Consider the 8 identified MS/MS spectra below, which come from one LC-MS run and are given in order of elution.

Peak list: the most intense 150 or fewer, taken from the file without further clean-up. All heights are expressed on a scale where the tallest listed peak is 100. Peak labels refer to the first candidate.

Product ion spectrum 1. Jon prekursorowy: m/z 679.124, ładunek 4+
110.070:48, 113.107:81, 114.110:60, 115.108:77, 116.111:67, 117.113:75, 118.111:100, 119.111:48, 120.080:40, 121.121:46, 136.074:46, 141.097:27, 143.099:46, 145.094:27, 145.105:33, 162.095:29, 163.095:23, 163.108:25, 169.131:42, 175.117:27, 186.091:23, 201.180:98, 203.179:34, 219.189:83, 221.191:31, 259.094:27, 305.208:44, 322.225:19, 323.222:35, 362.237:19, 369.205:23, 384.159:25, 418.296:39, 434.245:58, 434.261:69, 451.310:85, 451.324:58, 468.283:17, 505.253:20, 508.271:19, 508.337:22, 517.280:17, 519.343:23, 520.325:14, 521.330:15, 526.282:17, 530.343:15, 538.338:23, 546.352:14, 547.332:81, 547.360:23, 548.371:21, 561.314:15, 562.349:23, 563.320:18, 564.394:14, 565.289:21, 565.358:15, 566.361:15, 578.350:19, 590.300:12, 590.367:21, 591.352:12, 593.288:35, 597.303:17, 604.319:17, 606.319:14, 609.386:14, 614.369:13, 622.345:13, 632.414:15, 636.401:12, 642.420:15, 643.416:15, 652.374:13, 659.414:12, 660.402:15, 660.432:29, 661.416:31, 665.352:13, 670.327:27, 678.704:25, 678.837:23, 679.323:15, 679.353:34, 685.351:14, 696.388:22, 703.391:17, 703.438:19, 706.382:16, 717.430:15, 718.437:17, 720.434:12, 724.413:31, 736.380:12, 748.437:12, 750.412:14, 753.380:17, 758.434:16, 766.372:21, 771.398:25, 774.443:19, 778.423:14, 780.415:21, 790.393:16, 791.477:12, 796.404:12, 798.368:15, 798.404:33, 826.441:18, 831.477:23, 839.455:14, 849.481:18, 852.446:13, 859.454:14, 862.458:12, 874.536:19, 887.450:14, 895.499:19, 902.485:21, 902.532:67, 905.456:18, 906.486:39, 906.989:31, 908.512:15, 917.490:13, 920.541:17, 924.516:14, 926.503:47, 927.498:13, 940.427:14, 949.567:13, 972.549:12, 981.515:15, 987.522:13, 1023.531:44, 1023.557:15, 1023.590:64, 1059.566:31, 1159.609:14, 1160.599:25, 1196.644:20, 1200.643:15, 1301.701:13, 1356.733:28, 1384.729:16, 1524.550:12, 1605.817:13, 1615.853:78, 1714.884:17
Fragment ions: 451.324 (y1 +K[iTRAQ8plex]) | 609.386 (y3 +AS) | 926.503 (y6 +SET) | 1023.557 (y7 +P) | 1160.599 (y8 +H) | 1615.853 (y13) | 1714.884 (y14 +V) | 906.486 (y15(2+) +P) | 685.351 (y18(3+) +GGQ) | 434.261 (b1 +[iTRAQ8plex]-E) | 547.332 (b2 +L) | 660.432 (b3 +I) | 902.532 (b6 +GGQ) | 521.330 (y2-NH3) | 908.512 (y6-H2O) | 771.398 (y12-NH3(2+)) | 642.420 (b3-H2O) | 519.343 (a2) | 110.070 (imm. H) | 113.107 (reporter) | 114.110 (reporter) | 115.108 (reporter) | 116.111 (reporter) | 117.113 (reporter) | 118.111 (reporter) | 119.111 (reporter) | 121.121 (reporter) | 906.989 (y15(2+) M+1) | 927.498 (y6 M+1)
Peptide matches:
  [iTRAQ8plex]-ELIGGQPVGPAMVHPSETASK[iTRAQ8plex], near certain
Explained intensity: 32%

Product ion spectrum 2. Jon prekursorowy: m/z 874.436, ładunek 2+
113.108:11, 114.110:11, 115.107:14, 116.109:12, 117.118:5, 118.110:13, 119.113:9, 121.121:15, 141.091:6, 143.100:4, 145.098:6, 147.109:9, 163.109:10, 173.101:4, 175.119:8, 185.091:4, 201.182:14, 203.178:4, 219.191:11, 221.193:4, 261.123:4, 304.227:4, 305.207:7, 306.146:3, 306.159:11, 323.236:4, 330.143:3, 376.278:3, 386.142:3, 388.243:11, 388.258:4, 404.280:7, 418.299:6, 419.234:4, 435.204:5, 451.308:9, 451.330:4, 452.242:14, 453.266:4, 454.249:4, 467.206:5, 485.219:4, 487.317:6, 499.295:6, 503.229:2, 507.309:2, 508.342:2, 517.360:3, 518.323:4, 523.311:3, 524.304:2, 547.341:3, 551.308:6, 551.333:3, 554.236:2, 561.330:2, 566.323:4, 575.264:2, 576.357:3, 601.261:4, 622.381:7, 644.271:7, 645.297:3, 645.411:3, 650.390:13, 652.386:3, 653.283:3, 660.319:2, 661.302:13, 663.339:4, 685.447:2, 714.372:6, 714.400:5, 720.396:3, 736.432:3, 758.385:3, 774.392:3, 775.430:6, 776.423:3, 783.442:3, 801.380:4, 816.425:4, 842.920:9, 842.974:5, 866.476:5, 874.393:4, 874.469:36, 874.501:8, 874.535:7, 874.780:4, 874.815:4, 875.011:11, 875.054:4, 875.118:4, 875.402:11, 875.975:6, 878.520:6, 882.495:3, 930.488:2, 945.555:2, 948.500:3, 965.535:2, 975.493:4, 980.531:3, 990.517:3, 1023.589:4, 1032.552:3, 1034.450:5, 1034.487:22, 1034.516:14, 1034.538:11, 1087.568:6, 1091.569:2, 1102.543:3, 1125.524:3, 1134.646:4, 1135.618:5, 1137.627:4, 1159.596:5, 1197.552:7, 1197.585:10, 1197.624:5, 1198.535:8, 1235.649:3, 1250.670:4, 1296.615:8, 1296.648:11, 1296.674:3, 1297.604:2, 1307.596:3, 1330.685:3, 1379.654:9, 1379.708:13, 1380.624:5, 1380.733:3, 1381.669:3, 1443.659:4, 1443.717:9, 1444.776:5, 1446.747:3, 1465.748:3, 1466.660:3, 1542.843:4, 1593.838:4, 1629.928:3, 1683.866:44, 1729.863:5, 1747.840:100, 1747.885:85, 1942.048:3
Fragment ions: 175.119 (y1 +R) | 306.159 (y2 +M) | 435.204 (y3 +E) | 661.302 (y5 +PE) | 774.392 (y6 +L) | 1034.487 (y8 +PY) | 1197.552 (y9 +Y) | 1296.615 (y10 +V) | 452.242 (b1 +[iTRAQ8plex]-M[Oxidation]) | 551.308 (b2 +V) | 714.372 (b3 +Y) | 1087.568 (b6 +PYL) | 644.271 (y5-NH3) | 487.317 (b2-CH4SO) | 523.311 (a2) | 305.207 (intact tag) | 113.108 (reporter) | 114.110 (reporter) | 115.107 (reporter) | 116.109 (reporter) | 117.118 (reporter) | 118.110 (reporter) | 119.113 (reporter) | 121.121 (reporter)
Peptide matches:
  [iTRAQ8plex]-M[Oxidation]VYPYLPEEMR, very likely
Explained intensity: 21%

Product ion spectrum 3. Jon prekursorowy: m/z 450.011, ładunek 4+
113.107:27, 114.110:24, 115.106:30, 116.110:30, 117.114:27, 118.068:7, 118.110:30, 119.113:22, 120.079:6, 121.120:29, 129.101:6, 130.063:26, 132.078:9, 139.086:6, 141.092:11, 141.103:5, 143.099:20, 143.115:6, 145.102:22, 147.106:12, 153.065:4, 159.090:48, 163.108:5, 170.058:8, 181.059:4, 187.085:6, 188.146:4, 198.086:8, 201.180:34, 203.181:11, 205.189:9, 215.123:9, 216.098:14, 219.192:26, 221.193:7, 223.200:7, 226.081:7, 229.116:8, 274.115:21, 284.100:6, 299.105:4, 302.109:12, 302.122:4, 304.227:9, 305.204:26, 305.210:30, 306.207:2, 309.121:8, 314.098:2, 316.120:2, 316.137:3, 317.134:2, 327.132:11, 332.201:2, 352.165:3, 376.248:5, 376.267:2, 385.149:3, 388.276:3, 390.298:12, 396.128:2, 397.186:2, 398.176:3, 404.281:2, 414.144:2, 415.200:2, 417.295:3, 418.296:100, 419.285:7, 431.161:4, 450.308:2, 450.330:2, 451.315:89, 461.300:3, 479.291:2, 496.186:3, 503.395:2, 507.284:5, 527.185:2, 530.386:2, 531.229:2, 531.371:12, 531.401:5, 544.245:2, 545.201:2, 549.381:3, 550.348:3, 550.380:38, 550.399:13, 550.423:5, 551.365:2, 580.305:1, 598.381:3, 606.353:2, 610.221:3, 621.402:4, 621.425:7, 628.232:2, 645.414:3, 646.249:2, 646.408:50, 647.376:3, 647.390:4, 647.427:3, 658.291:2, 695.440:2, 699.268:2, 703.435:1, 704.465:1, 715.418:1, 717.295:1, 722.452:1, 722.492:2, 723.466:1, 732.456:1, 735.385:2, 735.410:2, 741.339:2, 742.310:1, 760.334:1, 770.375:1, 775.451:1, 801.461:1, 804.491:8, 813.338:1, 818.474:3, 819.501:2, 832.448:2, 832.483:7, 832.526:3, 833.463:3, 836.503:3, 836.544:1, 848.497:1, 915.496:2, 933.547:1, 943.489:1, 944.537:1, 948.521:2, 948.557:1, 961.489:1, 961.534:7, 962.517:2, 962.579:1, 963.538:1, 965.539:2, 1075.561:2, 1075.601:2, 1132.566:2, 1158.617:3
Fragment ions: 550.380 (y2 +VK[iTRAQ8plex]) | 621.425 (y3 +A) | 836.503 (y5 +NT) | 965.539 (y6 +E) | 418.296 (b1 +[iTRAQ8plex]-I) | 531.371 (b2 +I) | 646.408 (b3 +D) | 832.483 (b4 +W) | 961.534 (b5 +E) | 1075.561 (b6 +N) | 704.465 (y4-H2O) | 819.501 (y5-NH3) | 948.521 (y6-NH3) | 1158.617 (b7-H2O) | 390.298 (a1) | 804.491 (a4) | 159.090 (imm. W) | 305.210 (intact tag) | 113.107 (reporter) | 114.110 (reporter) | 115.106 (reporter) | 116.110 (reporter) | 117.114 (reporter) | 118.110 (reporter) | 119.113 (reporter) | 121.120 (reporter)
Peptide matches:
  [iTRAQ8plex]-IIDWENTAVK[iTRAQ8plex], near certain
Explained intensity: 44%

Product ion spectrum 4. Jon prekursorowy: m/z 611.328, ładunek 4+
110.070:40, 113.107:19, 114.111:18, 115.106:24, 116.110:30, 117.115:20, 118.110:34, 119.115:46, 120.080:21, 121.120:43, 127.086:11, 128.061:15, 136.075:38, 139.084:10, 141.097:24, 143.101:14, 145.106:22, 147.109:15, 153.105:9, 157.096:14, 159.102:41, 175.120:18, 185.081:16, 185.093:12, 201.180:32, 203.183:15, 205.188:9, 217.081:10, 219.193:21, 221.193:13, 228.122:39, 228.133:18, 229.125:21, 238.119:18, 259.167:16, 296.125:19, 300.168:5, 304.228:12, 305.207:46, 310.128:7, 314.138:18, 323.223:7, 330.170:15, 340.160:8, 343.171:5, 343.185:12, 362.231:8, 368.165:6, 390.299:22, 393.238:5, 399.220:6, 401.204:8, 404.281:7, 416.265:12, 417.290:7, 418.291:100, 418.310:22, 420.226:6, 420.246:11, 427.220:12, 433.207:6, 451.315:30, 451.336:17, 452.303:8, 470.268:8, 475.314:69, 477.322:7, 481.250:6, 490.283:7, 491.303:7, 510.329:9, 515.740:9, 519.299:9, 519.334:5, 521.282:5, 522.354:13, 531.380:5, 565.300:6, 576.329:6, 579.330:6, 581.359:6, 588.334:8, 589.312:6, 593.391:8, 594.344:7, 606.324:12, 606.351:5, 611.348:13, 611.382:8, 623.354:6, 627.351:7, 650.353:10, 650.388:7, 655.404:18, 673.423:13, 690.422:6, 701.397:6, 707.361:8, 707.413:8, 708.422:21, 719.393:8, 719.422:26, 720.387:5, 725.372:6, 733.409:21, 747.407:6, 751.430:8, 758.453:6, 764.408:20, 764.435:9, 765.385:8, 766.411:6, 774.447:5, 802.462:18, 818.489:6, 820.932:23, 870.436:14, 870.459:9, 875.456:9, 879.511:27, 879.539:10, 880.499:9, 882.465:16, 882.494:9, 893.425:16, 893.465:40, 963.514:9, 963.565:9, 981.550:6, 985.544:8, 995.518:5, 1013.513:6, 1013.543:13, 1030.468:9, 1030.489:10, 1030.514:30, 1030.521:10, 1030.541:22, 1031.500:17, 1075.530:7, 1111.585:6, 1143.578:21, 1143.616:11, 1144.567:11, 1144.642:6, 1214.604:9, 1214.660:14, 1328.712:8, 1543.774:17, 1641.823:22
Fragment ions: 175.120 (y1 +R) | 416.265 (y4 +GLA) | 579.330 (y5 +Y) | 650.353 (y6 +A) | 764.408 (y7 +N) | 893.465 (y8 +E) | 1030.514 (y9 +H) | 1143.578 (y10 +I) | 1214.604 (y11 +A) | 1543.774 (y14 +SEL) | 820.932 (y15(2+) +P) | 418.291 (b1 +[iTRAQ8plex]-I) | 475.314 (b2 +G) | 673.423 (b4 +PT) | 802.462 (b5 +E) | 875.456 (y8-H2O) | 655.404 (b4-H2O) | 766.411 (b12-H2O(2+)) | 390.299 (a1) | 296.125 (internal-EPS-H2O) | 314.138 (internal-EPS) | 401.204 (internal-SELA) | 427.220 (internal-PSEL) | 110.070 (imm. H) | 136.075 (imm. Y) | 113.107 (reporter) | 114.111 (reporter) | 115.106 (reporter) | 116.110 (reporter) | 117.115 (reporter) | 118.110 (reporter) | 119.115 (reporter) | 121.120 (reporter)
Peptide matches:
  [iTRAQ8plex]-IGPTEPSELAIHENAYGLAR, near certain
Explained intensity: 38%

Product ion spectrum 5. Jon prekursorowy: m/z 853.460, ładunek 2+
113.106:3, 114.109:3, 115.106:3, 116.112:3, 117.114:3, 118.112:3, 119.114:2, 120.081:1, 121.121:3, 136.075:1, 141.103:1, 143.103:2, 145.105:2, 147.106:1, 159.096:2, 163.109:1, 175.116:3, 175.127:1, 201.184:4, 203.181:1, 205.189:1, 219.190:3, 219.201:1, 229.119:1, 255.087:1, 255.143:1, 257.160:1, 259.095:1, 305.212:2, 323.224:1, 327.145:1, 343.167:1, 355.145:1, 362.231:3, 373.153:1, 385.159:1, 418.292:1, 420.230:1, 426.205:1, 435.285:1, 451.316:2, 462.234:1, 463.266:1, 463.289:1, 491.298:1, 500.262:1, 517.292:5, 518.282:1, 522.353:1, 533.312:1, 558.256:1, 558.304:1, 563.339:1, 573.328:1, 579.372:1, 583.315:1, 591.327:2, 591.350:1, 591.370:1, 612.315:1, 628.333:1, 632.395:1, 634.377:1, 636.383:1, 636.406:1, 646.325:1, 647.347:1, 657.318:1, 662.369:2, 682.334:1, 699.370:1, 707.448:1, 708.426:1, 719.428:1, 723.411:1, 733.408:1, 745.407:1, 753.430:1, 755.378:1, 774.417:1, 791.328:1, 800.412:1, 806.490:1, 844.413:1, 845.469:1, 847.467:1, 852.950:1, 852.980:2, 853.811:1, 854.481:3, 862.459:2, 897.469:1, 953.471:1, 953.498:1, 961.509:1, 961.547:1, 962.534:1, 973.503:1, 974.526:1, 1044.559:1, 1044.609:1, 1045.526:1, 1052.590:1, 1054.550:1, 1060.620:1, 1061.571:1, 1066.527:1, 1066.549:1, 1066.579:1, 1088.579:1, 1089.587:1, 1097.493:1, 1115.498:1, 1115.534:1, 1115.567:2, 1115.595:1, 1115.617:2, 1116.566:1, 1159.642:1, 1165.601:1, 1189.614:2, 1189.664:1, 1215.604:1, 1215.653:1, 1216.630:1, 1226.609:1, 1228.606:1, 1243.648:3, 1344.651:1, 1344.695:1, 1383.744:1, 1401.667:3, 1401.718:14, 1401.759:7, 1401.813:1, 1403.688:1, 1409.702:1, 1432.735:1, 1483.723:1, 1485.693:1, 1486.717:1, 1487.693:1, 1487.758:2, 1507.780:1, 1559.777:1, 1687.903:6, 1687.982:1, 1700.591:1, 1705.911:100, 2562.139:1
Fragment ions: 175.116 (y1 +R) | 517.292 (y4 +GWV) | 646.325 (y5 +E) | 745.407 (y6 +V) | 973.503 (y8 +EV) | 1044.559 (y9 +A) | 1115.595 (y10 +A) | 558.304 (y10(2+)) | 1243.648 (y11 +Q) | 1344.695 (y12 +T) | 362.231 (b1 +[iTRAQ8plex]-G) | 463.289 (b2 +T) | 591.350 (b3 +Q) | 662.369 (b4 +A) | 733.408 (b5 +A) | 862.459 (b6 +E) | 961.509 (b7 +V) | 1189.614 (b9 +VE) | 1432.735 (b11 +GW) | 257.160 (y2-NH3) | 500.262 (y4-NH3) | 1226.609 (y11-NH3) | 573.328 (b3-H2O) | 435.285 (a2) | 563.339 (a3) | 634.377 (a4) | 1705.911 (prec) | 305.212 (intact tag) | 113.106 (reporter) | 114.109 (reporter) | 115.106 (reporter) | 116.112 (reporter) | 117.114 (reporter) | 118.112 (reporter) | 119.114 (reporter) | 121.121 (reporter)
Peptide matches:
  [iTRAQ8plex]-GTQAAEVVEGWVR, very likely
Explained intensity: 56%

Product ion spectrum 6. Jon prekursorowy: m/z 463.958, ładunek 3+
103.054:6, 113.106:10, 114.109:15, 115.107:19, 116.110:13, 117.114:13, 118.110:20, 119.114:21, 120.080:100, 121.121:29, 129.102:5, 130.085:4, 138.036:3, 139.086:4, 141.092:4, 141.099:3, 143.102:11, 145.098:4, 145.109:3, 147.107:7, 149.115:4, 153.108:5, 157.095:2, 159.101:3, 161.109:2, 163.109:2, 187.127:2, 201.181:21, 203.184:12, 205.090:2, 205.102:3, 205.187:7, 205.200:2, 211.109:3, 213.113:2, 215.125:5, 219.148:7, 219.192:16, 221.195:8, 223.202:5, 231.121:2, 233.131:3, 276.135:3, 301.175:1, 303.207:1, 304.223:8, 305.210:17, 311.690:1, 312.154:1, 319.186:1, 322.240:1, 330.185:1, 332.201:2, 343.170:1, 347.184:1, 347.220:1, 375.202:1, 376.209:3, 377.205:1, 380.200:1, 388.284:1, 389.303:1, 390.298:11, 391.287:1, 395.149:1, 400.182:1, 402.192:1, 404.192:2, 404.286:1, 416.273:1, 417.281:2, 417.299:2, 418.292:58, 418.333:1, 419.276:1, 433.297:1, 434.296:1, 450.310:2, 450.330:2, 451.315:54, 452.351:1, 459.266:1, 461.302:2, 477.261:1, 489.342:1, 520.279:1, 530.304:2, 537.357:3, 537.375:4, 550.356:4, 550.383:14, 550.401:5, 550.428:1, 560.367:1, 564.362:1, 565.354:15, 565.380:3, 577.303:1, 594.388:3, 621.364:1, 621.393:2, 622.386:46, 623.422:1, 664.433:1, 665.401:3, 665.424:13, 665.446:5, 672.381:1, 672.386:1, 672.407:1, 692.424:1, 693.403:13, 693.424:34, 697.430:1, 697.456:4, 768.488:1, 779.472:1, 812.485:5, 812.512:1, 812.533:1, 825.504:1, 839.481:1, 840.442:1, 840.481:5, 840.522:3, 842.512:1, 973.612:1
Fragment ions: 451.315 (y1 +K[iTRAQ8plex]) | 550.383 (y2 +V) | 697.456 (y3 +F) | 768.488 (y4 +A) | 825.504 (y5 +G) | 418.292 (b1 +[iTRAQ8plex]-L) | 565.354 (b2 +F) | 622.386 (b3 +G) | 693.424 (b4 +A) | 840.481 (b5 +F) | 434.296 (y1-NH3) | 390.298 (a1) | 537.375 (a2) | 594.388 (a3) | 665.424 (a4) | 375.202 (internal-GAFV) | 305.210 (intact tag) | 113.106 (reporter) | 114.109 (reporter) | 115.107 (reporter) | 116.110 (reporter) | 117.114 (reporter) | 118.110 (reporter) | 119.114 (reporter) | 121.121 (reporter)
Peptide matches:
  [iTRAQ8plex]-LFGAFVK[iTRAQ8plex], near certain
Explained intensity: 52%

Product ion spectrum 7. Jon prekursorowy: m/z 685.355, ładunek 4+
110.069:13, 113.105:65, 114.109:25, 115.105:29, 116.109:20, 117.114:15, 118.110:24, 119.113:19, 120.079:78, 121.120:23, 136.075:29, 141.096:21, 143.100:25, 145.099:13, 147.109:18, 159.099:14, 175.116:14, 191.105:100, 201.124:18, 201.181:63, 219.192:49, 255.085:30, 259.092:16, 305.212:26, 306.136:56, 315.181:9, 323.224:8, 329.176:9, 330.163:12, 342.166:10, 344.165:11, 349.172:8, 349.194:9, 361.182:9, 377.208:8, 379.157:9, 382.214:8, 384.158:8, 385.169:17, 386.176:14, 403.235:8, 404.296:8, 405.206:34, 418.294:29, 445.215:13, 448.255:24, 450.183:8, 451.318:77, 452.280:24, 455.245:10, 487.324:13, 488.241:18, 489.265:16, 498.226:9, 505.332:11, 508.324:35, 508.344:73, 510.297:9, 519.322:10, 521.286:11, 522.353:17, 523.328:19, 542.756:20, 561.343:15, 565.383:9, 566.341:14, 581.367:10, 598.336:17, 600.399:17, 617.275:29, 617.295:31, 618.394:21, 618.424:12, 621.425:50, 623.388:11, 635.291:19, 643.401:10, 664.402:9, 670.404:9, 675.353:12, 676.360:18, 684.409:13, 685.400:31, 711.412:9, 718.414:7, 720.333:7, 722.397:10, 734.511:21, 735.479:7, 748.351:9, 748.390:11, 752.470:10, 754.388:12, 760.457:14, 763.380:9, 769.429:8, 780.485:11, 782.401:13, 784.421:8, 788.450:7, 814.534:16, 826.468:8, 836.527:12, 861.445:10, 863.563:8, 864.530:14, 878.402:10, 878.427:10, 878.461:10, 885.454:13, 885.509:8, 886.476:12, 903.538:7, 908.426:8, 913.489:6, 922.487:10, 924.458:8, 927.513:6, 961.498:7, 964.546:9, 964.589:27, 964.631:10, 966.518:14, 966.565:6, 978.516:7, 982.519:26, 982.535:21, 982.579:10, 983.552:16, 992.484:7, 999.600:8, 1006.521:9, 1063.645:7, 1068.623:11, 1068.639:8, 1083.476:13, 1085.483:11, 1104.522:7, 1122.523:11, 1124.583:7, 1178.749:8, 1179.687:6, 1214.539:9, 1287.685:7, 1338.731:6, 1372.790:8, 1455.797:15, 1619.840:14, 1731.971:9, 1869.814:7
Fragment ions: 175.116 (y1 +R) | 448.255 (y4 +VSS) | 561.343 (y5 +I) | 676.360 (y6 +D) | 763.380 (y7 +S) | 878.427 (y8 +D) | 961.498 (y17(2+)) | 452.280 (b1 +[iTRAQ8plex]-F) | 523.328 (b2 +A) | 1619.840 (b11) | 886.476 (b5-H2O) | 922.487 (b13-NH3(2+)) | 136.075 (imm. Y) | 305.212 (intact tag) | 113.105 (reporter) | 114.109 (reporter) | 115.105 (reporter) | 116.109 (reporter) | 117.114 (reporter) | 118.110 (reporter) | 119.113 (reporter) | 121.120 (reporter)
Peptide matches:
  [iTRAQ8plex]-FAFFSLGRPEYLQDSDIVSSR, very likely
Explained intensity: 18%

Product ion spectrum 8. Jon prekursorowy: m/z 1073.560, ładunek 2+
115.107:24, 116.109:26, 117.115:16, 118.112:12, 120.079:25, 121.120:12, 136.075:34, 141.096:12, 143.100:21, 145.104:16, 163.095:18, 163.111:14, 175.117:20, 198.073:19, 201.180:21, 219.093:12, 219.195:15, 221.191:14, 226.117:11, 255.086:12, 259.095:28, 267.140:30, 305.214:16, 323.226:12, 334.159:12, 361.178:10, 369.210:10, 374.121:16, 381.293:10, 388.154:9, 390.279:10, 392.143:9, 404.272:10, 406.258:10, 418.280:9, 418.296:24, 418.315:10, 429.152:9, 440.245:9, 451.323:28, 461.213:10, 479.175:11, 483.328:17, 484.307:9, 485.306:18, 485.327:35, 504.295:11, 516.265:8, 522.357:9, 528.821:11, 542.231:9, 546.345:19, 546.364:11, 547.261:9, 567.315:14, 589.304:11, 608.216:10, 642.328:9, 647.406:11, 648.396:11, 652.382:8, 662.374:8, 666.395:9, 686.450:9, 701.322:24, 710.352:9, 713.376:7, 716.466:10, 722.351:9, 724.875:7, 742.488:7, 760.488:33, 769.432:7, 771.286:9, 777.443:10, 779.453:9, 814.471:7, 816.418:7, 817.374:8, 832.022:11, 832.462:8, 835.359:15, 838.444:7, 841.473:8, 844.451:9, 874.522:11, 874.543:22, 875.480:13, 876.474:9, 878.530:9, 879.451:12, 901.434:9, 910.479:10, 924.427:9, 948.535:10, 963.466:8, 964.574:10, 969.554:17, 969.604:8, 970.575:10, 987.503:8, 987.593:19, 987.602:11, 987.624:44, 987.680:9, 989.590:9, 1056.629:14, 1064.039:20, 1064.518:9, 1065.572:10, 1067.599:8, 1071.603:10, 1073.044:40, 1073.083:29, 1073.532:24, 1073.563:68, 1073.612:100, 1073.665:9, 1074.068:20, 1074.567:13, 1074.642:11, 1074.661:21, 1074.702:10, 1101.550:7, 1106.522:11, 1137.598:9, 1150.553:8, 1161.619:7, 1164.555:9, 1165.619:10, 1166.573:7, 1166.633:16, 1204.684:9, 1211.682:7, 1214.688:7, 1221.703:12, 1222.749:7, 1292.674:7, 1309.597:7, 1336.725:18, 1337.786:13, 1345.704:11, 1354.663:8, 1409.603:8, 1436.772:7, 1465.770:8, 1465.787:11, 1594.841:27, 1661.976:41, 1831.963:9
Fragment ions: 219.093 (y2 +AE) | 418.296 (b1 +[iTRAQ8plex]-L) | 546.364 (b2 +Q) | 647.406 (b3 +T) | 760.488 (b4 +L) | 874.522 (b5 +N) | 987.624 (b6 +L) | 1221.703 (b8 +SF) | 1336.725 (b9 +D) | 1465.787 (b10 +E) | 1594.841 (b11 +E) | 742.488 (b4-H2O) | 969.604 (b6-H2O) | 970.575 (b6-NH3) | 1056.629 (b7-H2O) | 1204.684 (b8-NH3) | 136.075 (imm. Y) | 305.214 (intact tag) | 115.107 (reporter) | 116.109 (reporter) | 117.115 (reporter) | 118.112 (reporter) | 121.120 (reporter)
Peptide matches:
  [iTRAQ8plex]-LQTLNLSFDEEYVAAE, very likely
Explained intensity: 19%

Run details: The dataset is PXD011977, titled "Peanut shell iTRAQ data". The sample was prepared from Arachis hypogaea. The sample: run type: fraction series; material: shell; extract: high-pH reversed-phase peptide fraction; itraq channels: mixed treatment conditions. Cleaved with trypsin. Tandem mass spectra were obtained on TripleTOF 5600.